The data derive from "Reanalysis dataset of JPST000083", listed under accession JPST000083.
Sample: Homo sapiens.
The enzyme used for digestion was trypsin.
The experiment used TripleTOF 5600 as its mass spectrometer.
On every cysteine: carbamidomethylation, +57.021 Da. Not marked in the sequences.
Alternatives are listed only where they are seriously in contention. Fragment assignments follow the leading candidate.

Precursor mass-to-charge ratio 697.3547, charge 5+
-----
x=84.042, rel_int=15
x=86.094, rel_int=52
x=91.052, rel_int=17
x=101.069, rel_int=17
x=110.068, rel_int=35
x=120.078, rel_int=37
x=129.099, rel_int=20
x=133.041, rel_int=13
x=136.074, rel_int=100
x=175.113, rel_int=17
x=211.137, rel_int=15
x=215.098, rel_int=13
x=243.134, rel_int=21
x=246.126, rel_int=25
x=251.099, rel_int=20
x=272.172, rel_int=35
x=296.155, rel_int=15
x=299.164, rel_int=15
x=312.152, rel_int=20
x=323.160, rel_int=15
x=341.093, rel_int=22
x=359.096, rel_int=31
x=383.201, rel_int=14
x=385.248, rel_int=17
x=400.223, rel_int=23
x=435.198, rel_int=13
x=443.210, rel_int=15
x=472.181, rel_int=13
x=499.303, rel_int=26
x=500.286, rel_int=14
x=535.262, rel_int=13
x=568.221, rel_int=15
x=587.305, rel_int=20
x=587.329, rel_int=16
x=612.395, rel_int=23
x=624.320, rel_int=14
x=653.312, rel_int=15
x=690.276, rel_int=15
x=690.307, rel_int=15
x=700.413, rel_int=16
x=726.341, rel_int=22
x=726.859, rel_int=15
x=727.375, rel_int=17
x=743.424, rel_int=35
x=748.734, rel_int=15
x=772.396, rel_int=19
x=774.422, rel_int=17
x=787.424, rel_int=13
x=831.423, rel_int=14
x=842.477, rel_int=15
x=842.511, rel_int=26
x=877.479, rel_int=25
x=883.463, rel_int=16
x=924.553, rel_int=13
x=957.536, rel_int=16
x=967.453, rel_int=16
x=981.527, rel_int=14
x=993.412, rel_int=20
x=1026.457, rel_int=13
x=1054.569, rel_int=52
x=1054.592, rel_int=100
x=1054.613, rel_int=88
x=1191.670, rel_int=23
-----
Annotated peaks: 272.172 -> y2, 400.223 -> y3, 499.303 -> y4, 743.424 -> y6, 842.477 -> y7, 957.536 -> y8, 1054.569 -> y9, 831.423 -> y14++, 877.479 -> y24+++, 690.276 -> b6, 383.201 -> y3-NH3, 587.305 -> y10-H2O++, 359.096 -> b3-H2O, 472.181 -> b4-H2O, 993.412 -> b9-H2O, 86.094 -> imm L/I, 136.074 -> imm Y
Best hit: ESCLEAYTGIVQGLKGDQENVHPDVMLVQPR
P(correct): 90%
Modified residues: only the fixed ones
Mass error: +11.5 ppm
Share of listed intensity explained: 34%
Bonds covered: 10 of 30
Precursor neutral mass: 3481.737 Da
Stretches of unproven order: E1-A6, T8-D17, Q18-H22, M26-L27, P30-R31